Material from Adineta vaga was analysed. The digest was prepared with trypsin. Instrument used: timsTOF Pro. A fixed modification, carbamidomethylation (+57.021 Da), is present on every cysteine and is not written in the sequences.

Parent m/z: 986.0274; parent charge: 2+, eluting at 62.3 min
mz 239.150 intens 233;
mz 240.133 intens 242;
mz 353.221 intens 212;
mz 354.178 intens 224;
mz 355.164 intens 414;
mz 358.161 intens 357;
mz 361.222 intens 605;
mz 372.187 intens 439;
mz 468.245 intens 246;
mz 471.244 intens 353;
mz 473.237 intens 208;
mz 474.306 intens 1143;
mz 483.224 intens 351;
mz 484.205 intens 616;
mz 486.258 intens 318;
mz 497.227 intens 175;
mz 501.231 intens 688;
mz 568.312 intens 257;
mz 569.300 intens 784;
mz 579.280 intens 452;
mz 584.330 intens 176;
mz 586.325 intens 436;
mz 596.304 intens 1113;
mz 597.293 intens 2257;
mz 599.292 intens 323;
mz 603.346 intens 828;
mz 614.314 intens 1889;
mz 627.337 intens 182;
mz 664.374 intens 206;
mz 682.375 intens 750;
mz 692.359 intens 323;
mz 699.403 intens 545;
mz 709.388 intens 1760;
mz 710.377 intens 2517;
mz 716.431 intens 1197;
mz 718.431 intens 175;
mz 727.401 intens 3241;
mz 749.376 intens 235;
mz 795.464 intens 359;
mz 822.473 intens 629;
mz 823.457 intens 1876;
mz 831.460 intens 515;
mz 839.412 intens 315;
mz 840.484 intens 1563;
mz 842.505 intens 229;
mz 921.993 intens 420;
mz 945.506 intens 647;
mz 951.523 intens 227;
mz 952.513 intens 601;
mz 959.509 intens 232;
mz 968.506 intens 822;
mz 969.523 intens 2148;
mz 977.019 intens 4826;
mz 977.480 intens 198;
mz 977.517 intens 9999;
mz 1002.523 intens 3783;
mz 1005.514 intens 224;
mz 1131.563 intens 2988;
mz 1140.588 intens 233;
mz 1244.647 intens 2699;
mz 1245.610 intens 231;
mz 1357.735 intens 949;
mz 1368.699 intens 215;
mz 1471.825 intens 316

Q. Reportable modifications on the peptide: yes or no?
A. None to report.

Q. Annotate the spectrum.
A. {"y3 +VSR": 361.22, "y4 +L": 474.31, "y5 +E": 603.35, "y6 +I": 716.43, "y7 +D": 831.46, "y8 +N": 945.51, "y9 +G": 1002.52, "y10 +E": 1131.56, "y11 +L": 1244.65, "y12 +I": 1357.74, "y16++": 921.99, "b3 +QKD": 372.19, "b4 +E": 501.23, "b5 +L": 614.31, "b6 +I": 727.40, "b7 +L": 840.48, "b8 +E": 969.52, "b10 +GN": 1140.59, "b12 +DI": 1368.70, "b13++ +E": 749.38, "y5-NH3": 586.33, "y6-NH3": 699.40, "b2-H2O": 239.15, "b2-NH3": 240.13, "b3-H2O": 354.18, "b3-NH3": 355.16, "b4-H2O": 483.22, "b4-NH3": 484.21, "b5-H2O": 596.30, "b5-NH3": 597.29, "b6-H2O": 709.39, "b6-NH3": 710.38, "b7-H2O": 822.47, "b7-NH3": 823.46, "b8-H2O": 951.52, "b8-NH3": 952.51, "a4": 473.24, "precursor-H2O++": 977.02, "precursor-NH3++": 977.52, "int(DEL)": 358.16, "int(DELI)": 471.24, "int(KDEL)": 486.26}

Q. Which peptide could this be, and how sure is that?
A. QKDELILEGNDIELVSR
How sure: very high, 99%

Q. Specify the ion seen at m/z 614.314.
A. The peak at m/z 614.314 is the ion b5, which here means the first 5 residues (QKDEL), charge 1+.